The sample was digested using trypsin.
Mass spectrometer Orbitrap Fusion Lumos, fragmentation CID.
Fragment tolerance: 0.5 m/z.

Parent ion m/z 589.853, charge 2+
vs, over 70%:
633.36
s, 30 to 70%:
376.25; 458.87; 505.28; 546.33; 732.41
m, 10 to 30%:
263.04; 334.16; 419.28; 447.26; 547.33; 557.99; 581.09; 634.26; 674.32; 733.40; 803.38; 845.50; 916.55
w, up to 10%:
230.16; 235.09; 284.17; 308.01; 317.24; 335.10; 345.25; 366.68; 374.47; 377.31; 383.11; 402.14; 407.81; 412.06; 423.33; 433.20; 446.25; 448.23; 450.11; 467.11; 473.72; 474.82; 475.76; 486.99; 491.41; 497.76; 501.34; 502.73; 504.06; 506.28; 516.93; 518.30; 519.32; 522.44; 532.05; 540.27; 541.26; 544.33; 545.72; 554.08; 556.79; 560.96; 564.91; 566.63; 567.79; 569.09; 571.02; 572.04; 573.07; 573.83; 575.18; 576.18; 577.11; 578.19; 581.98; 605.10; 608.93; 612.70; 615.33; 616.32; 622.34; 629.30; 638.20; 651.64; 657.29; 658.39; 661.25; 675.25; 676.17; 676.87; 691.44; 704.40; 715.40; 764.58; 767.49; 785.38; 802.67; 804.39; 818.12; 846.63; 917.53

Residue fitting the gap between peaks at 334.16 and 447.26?
The gap comes to 113.10. The residue that fits is leucine or isoleucine (L/I), residue mass 113.08.

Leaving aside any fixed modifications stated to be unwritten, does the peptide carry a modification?
Yes. Mods: a TMT 6/10/11-plex tag on K8.

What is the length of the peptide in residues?
8 residues.

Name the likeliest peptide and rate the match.
YVALVQEK[TMT6plex]
ID confidence: 0.98

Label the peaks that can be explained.
a(2)+ 235.09, b(2)+ 263.04, b(3)+ 334.16, y(4)++ 366.68, y(1)+ 376.25, y(1)+ 13C 377.31, a(4)+ 419.28, b(4)+ 447.26, b(4)+ 13C 448.23, y(6)++ 458.87, y(2)+ 505.28, y(2)+ 13C 506.28, a(5)+ 518.30, b(5)+ 546.33, b(5)+ 13C 547.33, precursor-H2O++ 581.09, y(3)-NH3+ 616.32, y(3)+ 633.36, y(3)+ 13C 634.26, b(6)-NH3+ 657.29, b(6)-NH3+ 13C 658.39, b(6)+ 674.32, b(6)+ 13C 675.25, y(4)+ 732.41, y(4)+ 13C 733.40, b(7)+ 803.38, b(7)+ 13C 804.39, y(5)+ 845.50, y(5)+ 13C 846.63, y(6)+ 916.55, y(6)+ 13C 917.53